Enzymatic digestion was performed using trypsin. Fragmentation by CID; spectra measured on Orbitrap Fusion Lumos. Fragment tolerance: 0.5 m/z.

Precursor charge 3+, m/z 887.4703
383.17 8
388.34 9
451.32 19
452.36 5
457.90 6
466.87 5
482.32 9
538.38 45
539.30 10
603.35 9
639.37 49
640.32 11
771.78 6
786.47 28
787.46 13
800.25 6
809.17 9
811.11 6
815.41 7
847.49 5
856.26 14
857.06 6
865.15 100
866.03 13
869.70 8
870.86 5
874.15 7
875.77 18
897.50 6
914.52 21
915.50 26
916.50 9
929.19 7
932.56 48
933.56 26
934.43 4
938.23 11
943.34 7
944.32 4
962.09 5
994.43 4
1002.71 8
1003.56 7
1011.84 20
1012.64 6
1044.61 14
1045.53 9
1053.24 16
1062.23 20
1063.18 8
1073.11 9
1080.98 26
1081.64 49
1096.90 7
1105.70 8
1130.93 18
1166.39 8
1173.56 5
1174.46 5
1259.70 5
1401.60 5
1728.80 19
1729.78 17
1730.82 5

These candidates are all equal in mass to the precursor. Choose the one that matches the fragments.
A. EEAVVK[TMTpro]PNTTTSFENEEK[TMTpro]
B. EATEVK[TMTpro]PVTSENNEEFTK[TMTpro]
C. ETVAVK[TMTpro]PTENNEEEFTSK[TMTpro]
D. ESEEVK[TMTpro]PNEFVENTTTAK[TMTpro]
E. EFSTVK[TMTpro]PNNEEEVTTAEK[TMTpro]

Which one? C, ETVAVK[TMTpro]PTENNEEEFTSK[TMTpro]. Matches (b and y ions) = 3 for A, 6 for B, 22 for C, 2 for D and 3 for E.

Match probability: 99%
Ion assignments:
383.17,b4-H2O
451.32,y1
452.36,y1 M+1
466.87,b6++
482.32,b5-H2O
538.38,y2
539.30,y2 M+1
639.37,y3
640.32,y3 M+1
786.47,y4
787.46,y4 M+1
809.17,b12++
811.11,y16+++
865.15,y12++
897.50,y5-H2O
914.52,b6-H2O
915.50,y5
916.50,y5 M+1
929.19,b14-H2O++
932.56,b6
933.56,b6 M+1
938.23,b14++
1002.71,b15-H2O++
1011.84,b15++
1044.61,y6
1045.53,y6 M+1
1053.24,b16-H2O++
1062.23,b16++
1080.98,y13++
1105.70,b17++
1130.93,y14++
1166.39,y15++
1173.56,y7
1174.46,y7 M+1
1259.70,b9
1401.60,y9
1728.80,y12
1729.78,y12 M+1